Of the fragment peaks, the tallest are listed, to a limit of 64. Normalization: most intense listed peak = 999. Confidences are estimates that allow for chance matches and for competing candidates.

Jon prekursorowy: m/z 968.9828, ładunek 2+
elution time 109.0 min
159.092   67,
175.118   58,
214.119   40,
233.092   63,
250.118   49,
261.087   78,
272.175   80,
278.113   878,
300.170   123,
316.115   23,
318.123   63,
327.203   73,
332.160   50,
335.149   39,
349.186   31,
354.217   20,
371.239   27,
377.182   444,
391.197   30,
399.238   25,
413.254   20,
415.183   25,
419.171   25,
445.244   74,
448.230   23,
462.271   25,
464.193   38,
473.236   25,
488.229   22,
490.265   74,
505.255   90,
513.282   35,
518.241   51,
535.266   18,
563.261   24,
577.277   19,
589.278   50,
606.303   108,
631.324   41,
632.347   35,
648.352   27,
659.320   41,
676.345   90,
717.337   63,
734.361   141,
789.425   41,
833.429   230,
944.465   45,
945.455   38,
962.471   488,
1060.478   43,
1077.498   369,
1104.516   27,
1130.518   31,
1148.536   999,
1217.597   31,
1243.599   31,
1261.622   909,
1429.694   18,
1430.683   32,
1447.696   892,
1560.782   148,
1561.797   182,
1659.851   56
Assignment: YNVLWIADEVQTGLC[Carbamidomethyl]R 0.99
Modifications: carbamidomethylation on C15; Formula: C86H133N23O26S; Theoretical neutral mass: 1935.9513 Da; Error: -0.1 ppm; Matched intensity: 92%; Cleavages seen: 14 of 15; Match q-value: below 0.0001; Residues the ladder does not order: Y1-N2
Fragment assignments: 175.118 y_1; 335.149 y_2; 448.230 y_3; 505.255 y_4; 606.303 y_5; 734.361 y_6; 833.429 y_7; 962.471 y_8; 1077.498 y_9; 1148.536 y_10; 1261.622 y_11; 1447.696 y_12; 1560.782 y_13; 1659.851 y_14; 278.113 b_2; 377.182 b_3; 490.265 b_4; 676.345 b_5; 789.425 b_6; 318.123 y_2-NH3; 488.229 y_4-NH3; 589.278 y_5-NH3; 717.337 y_6-NH3; 944.465 y_8-H2O; 1060.478 y_9-NH3; 1130.518 y_10-H2O; 1243.599 y_11-H2O; 1429.694 y_12-H2O; 1430.683 y_12-NH3; 261.087 b_2-NH3; 473.236 b_4-NH3; 659.320 b_5-NH3; 250.118 a_2; 349.186 a_3; 462.271 a_4; 648.352 a_5; 214.119 int NV; 272.175 int LW-CO; 300.170 int LW; 316.115 int ADE; 327.203 int NVL; 399.238 int VLW; 413.254 int LWI; 415.183 int ADEV; 513.282 int NVLW; 159.092 imm W; 1561.797 y_13 M+1

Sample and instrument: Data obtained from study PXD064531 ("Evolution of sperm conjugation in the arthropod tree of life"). Sample conditions: organism: Cuerna striata; material: spermatostyles (pooled from several males); extract: SDS-PAGE gel slice, in-gel tryptic digest; fraction: gel slice 4. The proteins underwent trypsin digestion. For these measurements the instrument was Orbitrap Fusion Lumos.